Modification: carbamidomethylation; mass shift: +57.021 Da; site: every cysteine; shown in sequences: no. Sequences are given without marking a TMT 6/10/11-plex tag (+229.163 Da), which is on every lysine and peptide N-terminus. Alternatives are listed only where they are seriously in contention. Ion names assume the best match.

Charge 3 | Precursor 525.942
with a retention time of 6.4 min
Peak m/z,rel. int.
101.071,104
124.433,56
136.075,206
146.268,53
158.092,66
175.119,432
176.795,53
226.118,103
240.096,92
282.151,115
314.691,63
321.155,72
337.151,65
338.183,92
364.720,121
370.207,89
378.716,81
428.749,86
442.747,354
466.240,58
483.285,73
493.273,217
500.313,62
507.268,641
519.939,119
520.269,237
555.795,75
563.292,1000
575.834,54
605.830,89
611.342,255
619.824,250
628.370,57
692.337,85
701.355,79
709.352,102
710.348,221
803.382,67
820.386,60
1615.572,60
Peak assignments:
y1 +R: 175.12
y2 +Y: 338.18
y3 +Q: 466.24
y4 +P: 563.29
y4^2: 282.15
y5 +E: 692.34
y6 +Q: 820.39
b3 +RGG: 500.31
b4 +Q: 628.37
b4^2: 314.69
b5^2 +Q: 378.72
b6^2 +Q: 442.75
b7^2 +E: 507.27
b8^2 +P: 555.80
b9^2 +Q: 619.82
b10^2 +Y: 701.36
y1-17: 158.09
y2-17: 321.16
b3-17: 483.29
b4-17: 611.34
b5-17^2: 370.21
prec-18^3: 519.94
prec-17^3: 520.27
internal-PQ: 226.12
immonium Q: 101.07
immonium Y: 136.08
Match: RGGQQQEPQYR (confident)
Monoisotopic mass: 1574.8116 Da | Cleavages seen: 8 of 10 | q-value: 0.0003 | Measured neutral mass: 1574.804 Da | Order not fixed by the main ion series: R1-G3

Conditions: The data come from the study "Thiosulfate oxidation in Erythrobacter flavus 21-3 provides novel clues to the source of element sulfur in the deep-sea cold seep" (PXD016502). This sample is of Qipengyuania flava origin. Sample details: strain: 21-3; genome: CP032228; material: cells; genotype: wild type; medium: 2216E marine broth in artificial seawater. enzyme=trypsin. Spectra were recorded on Q Exactive Plus using HCD fragmentation.